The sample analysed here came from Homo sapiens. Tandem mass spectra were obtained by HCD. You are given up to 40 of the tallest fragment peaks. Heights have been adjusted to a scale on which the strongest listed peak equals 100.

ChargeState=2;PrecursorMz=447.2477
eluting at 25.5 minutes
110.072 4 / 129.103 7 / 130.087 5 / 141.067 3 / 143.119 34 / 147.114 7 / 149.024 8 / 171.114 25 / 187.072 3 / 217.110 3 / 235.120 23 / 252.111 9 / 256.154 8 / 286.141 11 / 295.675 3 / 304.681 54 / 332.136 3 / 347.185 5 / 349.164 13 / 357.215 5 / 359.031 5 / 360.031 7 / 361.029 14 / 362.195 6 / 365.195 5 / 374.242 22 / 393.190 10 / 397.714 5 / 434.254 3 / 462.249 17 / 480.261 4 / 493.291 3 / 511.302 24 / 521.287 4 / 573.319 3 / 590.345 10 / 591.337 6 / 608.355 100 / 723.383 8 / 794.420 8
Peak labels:
y1: 147.114
y3: 374.242
y4: 511.302
y4^2: 256.154
y5: 608.355
y5^2: 304.681
y6: 723.383
y6^2: 362.195
y7: 794.420
y7^2: 397.714
b2: 171.114
b3: 286.141
y1-H2O: 129.103
y1-NH3: 130.087
y3-NH3: 357.215
y4-H2O: 493.291
a2: 143.119
int. AD: 187.072
int. PH: 235.120
int. HN: 252.111
int. PHN: 349.164
int. HNL: 365.195
int. PHNL: 462.249
immonium H: 110.072
Suggested sequence: VADPHNLK, 0.99
PTMs: none
Monoisotopic mass: 892.4767 Da
Error: +4.7 ppm
Intensity explained: 82%
Backbone bonds with an ion: 6 of 7
Measured neutral mass: 892.481 Da
Stretches of unproven order: N6-L7